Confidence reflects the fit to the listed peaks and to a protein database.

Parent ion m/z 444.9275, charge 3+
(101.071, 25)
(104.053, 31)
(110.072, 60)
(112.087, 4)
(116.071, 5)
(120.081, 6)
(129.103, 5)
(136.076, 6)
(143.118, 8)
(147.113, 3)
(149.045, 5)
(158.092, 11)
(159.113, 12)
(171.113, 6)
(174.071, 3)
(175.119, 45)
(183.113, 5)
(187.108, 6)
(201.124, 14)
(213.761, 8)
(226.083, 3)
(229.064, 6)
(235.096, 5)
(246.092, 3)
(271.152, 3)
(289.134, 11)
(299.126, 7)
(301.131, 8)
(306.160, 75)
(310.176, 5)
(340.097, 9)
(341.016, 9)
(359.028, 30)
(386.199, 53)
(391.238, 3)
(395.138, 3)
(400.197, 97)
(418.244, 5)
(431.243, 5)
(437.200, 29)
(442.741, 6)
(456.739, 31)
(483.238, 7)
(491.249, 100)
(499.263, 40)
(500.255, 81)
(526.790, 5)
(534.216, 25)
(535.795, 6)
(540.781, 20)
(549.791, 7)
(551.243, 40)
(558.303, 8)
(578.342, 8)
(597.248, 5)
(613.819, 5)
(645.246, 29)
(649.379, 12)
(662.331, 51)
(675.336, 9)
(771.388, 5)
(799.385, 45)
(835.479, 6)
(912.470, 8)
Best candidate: EVVAVSVAGAFRK
P(correct): 0.90
Theoretical neutral mass: 1331.7561 Da; Share of listed intensity explained: 6%; Backbone bonds with an ion: 4 of 12; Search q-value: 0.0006; Species: Mus musculus; Residues whose order the peaks leave open: E1-V5, S6-V7, G9-R12
Peak identities:
imm. R-NH3	112.09
imm. F	120.08
y1-H2O	129.10
y1	147.11
a2	201.12
b3-H2O	310.18
y8++	418.24
y5	578.34
y6	649.38
y8	835.48
Likely interfering peptide: NRLDYHISVQNMMR, 4+, precursor 444.97. Ions: y1 175.12, b2 271.15, y2 306.16, y3 437.20, b4 499.26, y4 551.24, b5 662.33, b6 799.39, b7 912.47

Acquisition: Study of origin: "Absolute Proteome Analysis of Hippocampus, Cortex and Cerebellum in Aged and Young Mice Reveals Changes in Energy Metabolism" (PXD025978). This sample is of Mus musculus origin. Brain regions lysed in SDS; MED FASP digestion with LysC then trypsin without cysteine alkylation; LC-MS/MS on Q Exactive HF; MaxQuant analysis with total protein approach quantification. The sample: strain: C57BL/10J; extract: SDS lysate, MED FASP LysC and trypsin digest. Proteolytic enzyme: trypsin. The measurements used Q Exactive HF as the mass spectrometer and HCD for fragmentation.